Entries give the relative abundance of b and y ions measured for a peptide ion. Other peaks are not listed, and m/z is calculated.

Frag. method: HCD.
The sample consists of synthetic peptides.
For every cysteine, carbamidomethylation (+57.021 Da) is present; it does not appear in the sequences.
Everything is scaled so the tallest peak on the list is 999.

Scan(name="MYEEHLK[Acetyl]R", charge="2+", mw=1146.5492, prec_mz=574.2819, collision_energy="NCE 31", mz_values=np.array([175.12, 295.11, 298.19, 345.22, 362.71, 424.15, 427.23, 458.31, 508.76, 553.20, 595.37, 690.26, 724.41, 803.34, 853.45, 973.44, 1016.52]), intensity_values=np.array([170, 330, 170, 220, 100, 130, 250, 350, 669, 30, 639, 70, 559, 50, 999, 30, 380]), assignment=["y1", "b2", "y4²⁺", "y2", "y5²⁺", "b3", "y6²⁺", "y3", "y7²⁺", "b4", "y4", "b5", "y5", "b6", "y6", "b7", "y7"])

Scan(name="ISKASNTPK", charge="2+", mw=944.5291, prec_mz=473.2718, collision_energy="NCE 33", mz_values=np.array([147.11, 201.12, 244.17, 345.21, 373.21, 400.26, 416.73, 459.26, 546.29, 601.33, 617.33, 702.38, 745.42, 832.45]), intensity_values=np.array([140, 130, 410, 40, 320, 50, 549, 30, 290, 20, 999, 30, 290, 519]), assignment=["y1", "b2", "y2", "y3", "y7²⁺", "b4", "y8²⁺", "y4", "y5", "b6", "y6", "b7", "y7", "y8"])

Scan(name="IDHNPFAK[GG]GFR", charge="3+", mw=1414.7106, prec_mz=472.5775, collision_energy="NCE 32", mz_values=np.array([175.12, 229.12, 240.61, 289.14, 311.18, 322.19, 346.70, 362.67, 366.18, 379.21, 420.23, 468.76, 480.22, 577.27, 594.31, 621.35, 651.82, 692.38, 724.34, 795.38, 839.45, 936.51, 1050.55]), intensity_values=np.array([180, 50, 30, 30, 70, 80, 60, 10, 200, 999, 10, 140, 669, 250, 50, 619, 110, 989, 110, 100, 120, 360, 110]), assignment=["y1", "b2", "b4²⁺", "b5²⁺", "y4²⁺", "y2", "y5²⁺", "b6²⁺", "b3", "y3", "y6²⁺", "y7²⁺", "b4", "b5", "y9²⁺", "y4", "y10²⁺", "y5", "b6", "b7", "y6", "y7", "y8"])

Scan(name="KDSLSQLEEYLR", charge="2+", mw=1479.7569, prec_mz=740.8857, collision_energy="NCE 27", mz_values=np.array([175.12, 244.13, 288.20, 331.16, 444.25, 451.27, 515.76, 519.27, 531.28, 580.31, 653.83, 659.34, 709.35, 772.42, 822.44, 901.46, 950.49, 1030.51, 1037.53, 1150.61, 1193.57, 1237.64, 1306.65, 1352.67]), intensity_values=np.array([230, 440, 60, 140, 180, 240, 10, 20, 100, 260, 10, 120, 420, 140, 450, 110, 330, 110, 999, 200, 60, 579, 90, 709]), assignment=["y1", "b2", "y2", "b3", "b4", "y3", "b9²⁺", "y8²⁺", "b5", "y4", "b11²⁺", "b6", "y5", "b7", "y6", "b8", "y7", "b9", "y8", "y9", "b10", "y10", "b11", "y11"])

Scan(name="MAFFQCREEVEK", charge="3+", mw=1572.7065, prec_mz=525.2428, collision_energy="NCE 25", mz_values=np.array([147.11, 203.08, 276.16, 350.15, 375.22, 475.22, 539.25, 612.79, 686.32, 721.84]), intensity_values=np.array([20, 160, 20, 30, 10, 20, 60, 230, 999, 819]), assignment=["y1", "b2", "y2", "b3", "y3", "y7²⁺", "y8²⁺", "y9²⁺", "y10²⁺", "y11²⁺"])